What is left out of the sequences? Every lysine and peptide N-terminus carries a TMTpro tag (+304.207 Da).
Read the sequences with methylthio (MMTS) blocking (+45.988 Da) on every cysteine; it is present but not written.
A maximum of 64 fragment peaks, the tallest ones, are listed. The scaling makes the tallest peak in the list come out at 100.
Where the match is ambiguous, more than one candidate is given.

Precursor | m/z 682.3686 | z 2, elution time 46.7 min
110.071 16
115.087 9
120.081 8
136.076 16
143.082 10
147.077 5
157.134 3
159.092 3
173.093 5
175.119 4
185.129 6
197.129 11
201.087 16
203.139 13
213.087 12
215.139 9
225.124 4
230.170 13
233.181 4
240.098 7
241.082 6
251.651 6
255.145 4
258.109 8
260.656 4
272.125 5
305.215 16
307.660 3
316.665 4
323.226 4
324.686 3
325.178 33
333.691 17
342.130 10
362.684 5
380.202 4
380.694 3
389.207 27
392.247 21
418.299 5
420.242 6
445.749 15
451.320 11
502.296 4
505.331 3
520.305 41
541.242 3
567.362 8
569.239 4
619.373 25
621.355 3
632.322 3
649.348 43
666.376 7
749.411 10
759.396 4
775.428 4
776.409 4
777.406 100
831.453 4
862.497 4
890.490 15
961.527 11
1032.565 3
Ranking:
1) SQEQLAAELA [0.99]
PTMs: only the fixed ones
Intensity explained: 43%
Cleavages seen: 8 of 9
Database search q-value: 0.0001
Protein match: Ezrin (EZR, P15311)
Location: 413-422
Observed mass: 1362.723 Da
Order not shown by the fragments: L9-A10
Peaks accounted for: 203.139 y2 | 392.247 b1 | 520.305 b2 | 649.348 b3 | 777.406 b4 | 890.490 b5 | 961.527 b6 | 1032.565 b7 | 185.129 y2-H2O | 502.296 b2-H2O | 632.322 b3-NH3 | 759.396 b4-H2O | 621.355 a3 | 749.411 a4 | 862.497 a5 | 272.125 internal AAE | 305.215 tag ion

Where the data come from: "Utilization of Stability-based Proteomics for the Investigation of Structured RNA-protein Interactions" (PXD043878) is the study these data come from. The sample under study is from Homo sapiens. Conditions of this sample: strain: LNCaP; material: nuclear lysate. Protease: trypsin. Acquired on Orbitrap Exploris 480 with HCD.